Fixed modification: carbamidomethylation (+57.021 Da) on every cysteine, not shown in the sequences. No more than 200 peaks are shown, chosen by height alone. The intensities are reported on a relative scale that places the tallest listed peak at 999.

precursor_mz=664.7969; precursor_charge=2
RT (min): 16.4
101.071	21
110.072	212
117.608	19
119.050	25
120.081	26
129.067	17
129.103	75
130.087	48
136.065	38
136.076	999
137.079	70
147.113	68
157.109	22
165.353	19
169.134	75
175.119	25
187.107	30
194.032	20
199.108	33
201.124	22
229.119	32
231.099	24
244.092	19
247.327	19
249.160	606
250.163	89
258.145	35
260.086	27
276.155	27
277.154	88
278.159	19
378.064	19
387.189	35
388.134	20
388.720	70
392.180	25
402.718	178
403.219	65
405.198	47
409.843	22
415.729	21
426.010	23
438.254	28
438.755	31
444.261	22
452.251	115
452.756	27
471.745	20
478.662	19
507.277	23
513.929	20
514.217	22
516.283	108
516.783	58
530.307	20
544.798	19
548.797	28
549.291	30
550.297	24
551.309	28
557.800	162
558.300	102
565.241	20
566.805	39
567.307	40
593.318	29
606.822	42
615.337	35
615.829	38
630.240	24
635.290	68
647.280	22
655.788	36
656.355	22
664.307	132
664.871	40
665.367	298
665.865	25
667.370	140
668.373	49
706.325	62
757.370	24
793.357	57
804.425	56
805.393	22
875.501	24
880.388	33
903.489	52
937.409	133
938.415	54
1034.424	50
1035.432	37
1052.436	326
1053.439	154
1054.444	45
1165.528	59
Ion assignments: y1 +K (147.113) | y2 +E (276.155) | y3 +E (405.198) | y5 +TE (635.290) | y6 +A (706.325) | y7 +S (793.357) | y8 +S (880.388) | y9 +G (937.409) | y10 +D (1052.436) | y11 +L (1165.528) | b2 +YL (277.154) | b3 +D (392.180) | y1-18 (129.103) | y1-17 (130.087) | y2-18 (258.145) | y3-18 (387.189) | y10-18 (1034.424) | a2 (249.160) | p-18^2+ (655.788) | int(LD-28) (201.124) | int(LD) (229.119) | int(TE) (231.099) | int(DGS) (260.086) | int(EEE) (388.134) | imm. Y (136.076) | imm. Y iso1 (137.079) | a2 iso1 (250.163) | b2 iso1 (278.159) | y9 iso1 (938.415) | y10-18 iso1 (1035.432) | y10 iso1 (1053.439) | y10 iso2 (1054.444)
Candidates, best first:
* YLDGSSATEEEK (confidence 0.99)
Formula: C55H85N13O25; Error: +1.0 ppm; Explained intensity: 53%; Bonds covered: 10 of 11; Observed mass: 1327.579 Da; Order taken from the database: T8-E9

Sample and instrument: Protein digestion was performed with trypsin. Fragmentation was carried out by HCD.